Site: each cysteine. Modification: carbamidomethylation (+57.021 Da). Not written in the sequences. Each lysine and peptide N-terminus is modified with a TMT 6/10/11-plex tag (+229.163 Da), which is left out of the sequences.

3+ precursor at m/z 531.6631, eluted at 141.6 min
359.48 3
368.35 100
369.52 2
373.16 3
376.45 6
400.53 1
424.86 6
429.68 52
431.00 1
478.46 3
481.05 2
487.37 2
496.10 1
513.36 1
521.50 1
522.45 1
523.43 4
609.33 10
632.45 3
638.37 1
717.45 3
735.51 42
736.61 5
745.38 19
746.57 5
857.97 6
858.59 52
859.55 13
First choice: VGFVLLPDFK
Probability correct: 99%
Explained intensity: 93%
Protein: m7GpppX diphosphatase (DCPS, A0A671Y491)
Protein's organism: Sparus aurata
Order not shown by the fragments: V1-V4
Interpreted peaks:
m/z 368.35: b2-H2O or y4(2+)
m/z 858.59: b6
m/z 429.68: b6(2+)
m/z 735.51: y4
m/z 745.38: b5
m/z 859.55: b6 iso1
m/z 609.33: b9(2+)
m/z 424.86: y5(2+)
m/z 376.45: y1
m/z 746.57: b5 iso1
m/z 736.61: y4 iso1
m/z 523.43: y2
m/z 632.45: b4
m/z 717.45: y4-H2O
m/z 478.46: b7(2+)

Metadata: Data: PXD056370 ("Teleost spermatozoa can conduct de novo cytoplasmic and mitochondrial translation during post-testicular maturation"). Sample origin: Sparus aurata. Peptides were produced with trypsin as the protease. Fragmentation used: CID. Fragment tolerance: 0.5 m/z.